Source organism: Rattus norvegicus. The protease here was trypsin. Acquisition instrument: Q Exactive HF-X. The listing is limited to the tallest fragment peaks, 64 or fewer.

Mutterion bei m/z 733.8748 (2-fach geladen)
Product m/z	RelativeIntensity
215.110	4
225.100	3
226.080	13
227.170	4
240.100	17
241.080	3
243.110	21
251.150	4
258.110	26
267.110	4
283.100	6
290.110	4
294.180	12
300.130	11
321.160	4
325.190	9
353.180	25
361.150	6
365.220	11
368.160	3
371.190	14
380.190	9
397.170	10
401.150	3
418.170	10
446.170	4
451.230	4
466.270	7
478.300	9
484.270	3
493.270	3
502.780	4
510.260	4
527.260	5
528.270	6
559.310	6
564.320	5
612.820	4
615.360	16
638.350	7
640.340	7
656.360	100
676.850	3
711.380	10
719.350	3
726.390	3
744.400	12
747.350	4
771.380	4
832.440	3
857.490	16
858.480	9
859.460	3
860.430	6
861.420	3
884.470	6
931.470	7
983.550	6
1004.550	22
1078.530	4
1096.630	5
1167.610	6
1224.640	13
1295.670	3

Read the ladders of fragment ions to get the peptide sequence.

The 2+ precursor at m/z 733.8748 corresponds to a neutral mass of 1465.735 Da.

y fragments, read from the C-terminus, starting with one water and one proton (19.018):
y2 294.180: +275.162 = a gap (could be F + K, in either order)
y3 365.220: +71.040 = A
y4 478.300: +113.080 = L/I
y5 615.360: +137.060 = H
y6 744.400: +129.040 = E
y7 857.490: +113.090 = L/I
y8 1004.550: +147.060 = F
y9 1167.610: +163.060 = Y
y10 1224.640: +57.030 = G
y11 1295.670: +71.030 = A
The last y ion falls 171.07 short of MH+, which corresponds to a gap (could be G + N, in either order)

We read the b series from the N-terminus, starting from a proton (1.007):
b ion 243.110: +242.103 = a gap (could be N + Q, in either order)
b ion 300.130: +57.020 = G

That gives {171.07}AGYFLEHLA{275.162}; these steps do not settle the rest. Leu and Ile weigh the same, so both are written L.

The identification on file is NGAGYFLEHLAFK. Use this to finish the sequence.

- NG: calculated 171.064, observed 171.07
- FK: calculated 275.163, observed 275.162
The peptide's calculated mass is 1465.735 Da.

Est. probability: 0.99
Assignments:
215.110 → a3
225.100 → b3-H2O
226.080 → b3-NH3
243.110 → b3
283.100 → b4-NH3
294.180 → y2
300.130 → b4
365.220 → y3
368.160 → int(GYF)
380.190 → int(LEH)
446.170 → b5-NH3
451.230 → int(EHLA)
478.300 → y4
502.780 → y8^2
527.260 → int(FLEH)
612.820 → y10^2
615.360 → y5
676.850 → y12^2
726.390 → y6-H2O
744.400 → y6
857.490 → y7
1004.550 → y8
1167.610 → y9
1224.640 → y10
1295.670 → y11